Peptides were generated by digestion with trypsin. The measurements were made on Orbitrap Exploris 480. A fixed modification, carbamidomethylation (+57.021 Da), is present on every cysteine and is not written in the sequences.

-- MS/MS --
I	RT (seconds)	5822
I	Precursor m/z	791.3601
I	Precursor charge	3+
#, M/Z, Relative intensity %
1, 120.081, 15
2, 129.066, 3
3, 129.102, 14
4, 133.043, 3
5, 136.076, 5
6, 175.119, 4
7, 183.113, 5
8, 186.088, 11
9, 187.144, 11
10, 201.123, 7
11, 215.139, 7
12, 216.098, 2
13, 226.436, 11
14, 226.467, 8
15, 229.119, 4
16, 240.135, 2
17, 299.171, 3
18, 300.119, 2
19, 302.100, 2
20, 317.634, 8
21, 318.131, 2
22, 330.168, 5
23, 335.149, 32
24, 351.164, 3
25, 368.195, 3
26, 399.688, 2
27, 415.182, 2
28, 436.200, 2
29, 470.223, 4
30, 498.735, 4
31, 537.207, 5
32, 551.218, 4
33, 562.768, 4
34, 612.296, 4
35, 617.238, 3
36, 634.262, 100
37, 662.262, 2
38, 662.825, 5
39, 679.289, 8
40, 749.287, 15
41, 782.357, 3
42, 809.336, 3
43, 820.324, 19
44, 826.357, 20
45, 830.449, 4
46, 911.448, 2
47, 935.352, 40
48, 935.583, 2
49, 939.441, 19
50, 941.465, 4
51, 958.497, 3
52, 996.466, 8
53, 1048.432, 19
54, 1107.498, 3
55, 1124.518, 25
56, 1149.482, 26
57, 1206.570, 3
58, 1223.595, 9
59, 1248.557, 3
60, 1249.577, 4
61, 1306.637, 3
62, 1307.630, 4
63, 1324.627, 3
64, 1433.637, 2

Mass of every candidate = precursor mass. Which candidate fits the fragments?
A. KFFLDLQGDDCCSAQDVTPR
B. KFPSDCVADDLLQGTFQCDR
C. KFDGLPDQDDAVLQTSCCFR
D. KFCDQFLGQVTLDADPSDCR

It's D: KFCDQFLGQVTLDADPSDCR. b and y ion matches: 1 for A, 5 for B, 1 for C and 25 for D.

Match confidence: high
Ion assignments: 120.081 [imm F], 133.043 [imm C(cam)], 175.119 [y1], 183.113 [int. VT-H2O], 186.088 [int. GQ], 187.144 [int. TL-CO], 201.123 [int. VT], 215.139 [int. TL], 229.119 [int. LD], 299.171 [int. LGQ], 300.119 [int. DPS], 302.100 [int. DAD], 317.634 [y5++], 330.168 [int. TLD], 335.149 [y2], 415.182 [int. LDAD], 436.200 [b3], 470.223 [b7++], 498.735 [b8++], 537.207 [y4], 562.768 [b9++], 612.296 [b10++], 617.238 [y5-NH3], 634.262 [y5], 662.262 [b5-NH3], 662.825 [b11++], 679.289 [b5], 749.287 [y6], 809.336 [b6-NH3], 820.324 [y7], 826.357 [b6], 911.448 [a7], 935.352 [y8], 939.441 [b7], 996.466 [b8], 1048.432 [y9], 1107.498 [b9-NH3], 1124.518 [b9], 1149.482 [y10], 1206.570 [b10-NH3], 1223.595 [b10], 1248.557 [y11], 1306.637 [b11-H2O], 1307.630 [b11-H2O isotope], 1324.627 [b11], 1433.637 [y13]